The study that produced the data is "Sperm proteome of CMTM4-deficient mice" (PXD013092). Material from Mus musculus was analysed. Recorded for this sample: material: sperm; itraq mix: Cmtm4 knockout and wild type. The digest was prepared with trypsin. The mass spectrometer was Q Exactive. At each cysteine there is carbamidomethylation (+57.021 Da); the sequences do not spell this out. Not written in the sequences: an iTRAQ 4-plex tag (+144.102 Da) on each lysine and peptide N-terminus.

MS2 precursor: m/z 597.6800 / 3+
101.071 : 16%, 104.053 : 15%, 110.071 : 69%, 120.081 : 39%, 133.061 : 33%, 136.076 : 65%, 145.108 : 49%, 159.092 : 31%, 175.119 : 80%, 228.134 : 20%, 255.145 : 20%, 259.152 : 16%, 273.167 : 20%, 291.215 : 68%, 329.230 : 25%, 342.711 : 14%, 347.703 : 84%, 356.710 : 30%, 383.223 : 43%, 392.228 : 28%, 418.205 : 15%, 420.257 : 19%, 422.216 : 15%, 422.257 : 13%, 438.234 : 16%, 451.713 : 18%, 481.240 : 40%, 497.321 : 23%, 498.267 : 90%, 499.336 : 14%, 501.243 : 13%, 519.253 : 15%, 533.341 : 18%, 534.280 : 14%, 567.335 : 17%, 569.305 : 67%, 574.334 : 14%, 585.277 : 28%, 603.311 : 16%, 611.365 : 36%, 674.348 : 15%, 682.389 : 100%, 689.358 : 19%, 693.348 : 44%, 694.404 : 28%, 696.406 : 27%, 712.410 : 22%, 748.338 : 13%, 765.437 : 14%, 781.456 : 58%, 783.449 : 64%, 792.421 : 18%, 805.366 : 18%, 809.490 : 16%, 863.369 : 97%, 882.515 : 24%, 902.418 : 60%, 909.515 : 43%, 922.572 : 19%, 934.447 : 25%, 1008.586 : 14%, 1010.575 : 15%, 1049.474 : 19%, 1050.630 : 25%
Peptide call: LAPANTAVQVIAPPER
Est. probability: 99%
Mods: only the fixed ones
Chemical formula: C77[13C]3H135N22[15N]O23
Theoretical neutral mass: 1790.0172 Da
Precursor mass error: +0.5 ppm
Bond coverage: 11 of 15
Protein: Actin-related protein T3 (Actrt3, Q8BXF8)
Location: 314-329
Residues whose order the peaks leave open: L1-A2, P3-A4, P13-E15
Assigned peaks:
immonium Q: 101.071
cleaved tag: 145.108
y1: 175.119
b2: 329.230
y4-17: 481.240
b4: 497.321
y4: 498.267
y5: 569.305
b5: 611.365
y6: 682.389
b6-18: 694.404
b6: 712.410
b7-18: 765.437
y7: 781.456
b7: 783.449
b8: 882.515
y8: 909.515
y9: 1008.586
b9: 1010.575